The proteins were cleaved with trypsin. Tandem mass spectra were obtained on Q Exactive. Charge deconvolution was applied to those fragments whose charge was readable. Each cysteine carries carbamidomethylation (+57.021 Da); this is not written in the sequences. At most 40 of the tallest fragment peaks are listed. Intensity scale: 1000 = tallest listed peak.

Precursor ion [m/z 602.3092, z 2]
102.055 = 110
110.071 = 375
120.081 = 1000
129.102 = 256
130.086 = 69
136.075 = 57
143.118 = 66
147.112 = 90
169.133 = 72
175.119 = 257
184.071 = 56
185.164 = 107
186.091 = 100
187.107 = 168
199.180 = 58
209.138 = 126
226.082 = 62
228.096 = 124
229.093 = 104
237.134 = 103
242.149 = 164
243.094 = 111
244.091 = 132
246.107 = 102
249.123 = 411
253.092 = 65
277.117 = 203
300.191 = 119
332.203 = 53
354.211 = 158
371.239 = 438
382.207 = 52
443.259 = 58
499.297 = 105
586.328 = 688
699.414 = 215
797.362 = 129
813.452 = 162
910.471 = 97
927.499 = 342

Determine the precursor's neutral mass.
From (m/z − 1.00728) × 2 we get 1202.604 Da.

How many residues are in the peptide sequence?
10 residues long.

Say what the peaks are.
175.119 y1+ +R | 371.239 y3+ +PV | 499.297 y4+ +Q | 586.328 y5+ +S | 699.414 y6+ +L | 813.452 y7+ +N | 927.499 y8+ +N | 277.117 b2+ +FE | 354.211 y3-NH3+ | 910.471 y8-NH3+ | 249.123 a2+ | 226.082 int. EN-H2O | 229.093 int. NN | 244.091 int. EN | 102.055 imm. E | 120.081 imm. F

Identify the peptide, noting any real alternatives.
#1 FENNLSQPVR (99%)